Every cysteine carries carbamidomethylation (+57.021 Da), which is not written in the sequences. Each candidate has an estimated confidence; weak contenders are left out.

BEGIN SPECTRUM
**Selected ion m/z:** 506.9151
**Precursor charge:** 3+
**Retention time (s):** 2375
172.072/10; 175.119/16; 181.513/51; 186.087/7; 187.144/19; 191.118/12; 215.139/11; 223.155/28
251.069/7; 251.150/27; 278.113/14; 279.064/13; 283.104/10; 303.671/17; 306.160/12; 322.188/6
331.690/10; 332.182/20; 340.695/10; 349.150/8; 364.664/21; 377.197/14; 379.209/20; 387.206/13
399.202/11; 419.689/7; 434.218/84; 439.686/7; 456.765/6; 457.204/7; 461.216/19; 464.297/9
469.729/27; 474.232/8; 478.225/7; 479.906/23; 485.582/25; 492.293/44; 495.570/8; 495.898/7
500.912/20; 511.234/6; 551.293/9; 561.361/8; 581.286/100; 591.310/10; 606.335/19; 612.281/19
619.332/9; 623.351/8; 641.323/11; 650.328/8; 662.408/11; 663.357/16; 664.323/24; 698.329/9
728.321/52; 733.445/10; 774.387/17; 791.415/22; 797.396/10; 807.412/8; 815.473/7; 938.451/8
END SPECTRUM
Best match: HIAGLNGQM[+15.9949]FGAMR
Posterior probability: 99%
Alternative assignments: n/a
Modifications: oxidation on M9 | Monoisotopic mass: 1517.7231 Da | Precursor mass error: +0.2 ppm | Bond coverage: 12 of 13 | Residues whose order the peaks leave open: H1-I2
Peak labels:
- 581.286: y5
- 434.218: y4
- 728.321: y6
- 492.293: b5
- 223.155: a2
- 251.150: b2
- 469.729: b9^2
- 485.582: precursor-CH4SO^3
- 664.323: y6-CH4SO
- 791.415: b8
- 364.664: y6^2
- 379.209: b4
- 332.182: b7^2
- 500.912: precursor-H2O^3
- 606.335: b6
- 461.216: b9-NH3^2
- 774.387: b8-NH3
- 303.671: b6^2
- 663.357: b7
- 175.119: y1
- 377.197: y3
- 387.206: b8-H2O^2
- 306.160: y2
- 172.072: internal-NG
- 464.297: a5
- 938.451: b9
- 186.087: internal-GQ
- 457.204: y8^2
- 322.188: b3

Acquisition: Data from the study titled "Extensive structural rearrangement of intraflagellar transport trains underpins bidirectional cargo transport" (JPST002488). Species of origin: Chlamydomonas reinhardtii. Sample details: strain: CC-4422 (dhc1b-3, mt+); genotype: dhc1b-3 temperature-sensitive dynein-2 heavy chain mutant; material: cilia; treatment: 34 °C for 10 hours, in situ DSSO cross-linking; medium: Tris-acetate-phosphate (TAP); extract: DSSO cross-linked peptides, size exclusion chromatography fraction; fraction: SEC B12. Protease: trypsin. The mass spectrometer was Orbitrap Eclipse.